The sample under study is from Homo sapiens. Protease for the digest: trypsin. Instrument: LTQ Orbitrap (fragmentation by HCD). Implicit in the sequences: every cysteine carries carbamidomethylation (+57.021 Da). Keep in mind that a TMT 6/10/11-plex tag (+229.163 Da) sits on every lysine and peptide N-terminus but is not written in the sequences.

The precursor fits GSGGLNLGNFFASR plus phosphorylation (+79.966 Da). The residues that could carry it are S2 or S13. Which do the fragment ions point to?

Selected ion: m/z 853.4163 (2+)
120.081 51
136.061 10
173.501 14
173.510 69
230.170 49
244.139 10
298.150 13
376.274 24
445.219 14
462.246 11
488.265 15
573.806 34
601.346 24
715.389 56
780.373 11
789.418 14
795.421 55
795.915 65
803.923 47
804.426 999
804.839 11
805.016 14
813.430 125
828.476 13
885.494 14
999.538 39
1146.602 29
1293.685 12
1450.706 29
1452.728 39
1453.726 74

Judged by b6 at 715.389, b9 at 999.538 and b10 at 1146.602, the fit is to S13 and not to S2. S13 is the site: GSGGLNLGNFFAS[Phospho]R.

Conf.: 99%
Explained peaks: immonium F at 120.081; tag ion at 230.170; y2-H3PO4 at 244.139; y4-H3PO4 at 462.246; b4 at 488.265; b5 at 601.346; b6 at 715.389; y7-H3PO4 at 780.373; precursor-H3PO4 2+ at 804.426; b7 at 828.476; b8 at 885.494; b9 at 999.538; b10 at 1146.602; b11 at 1293.685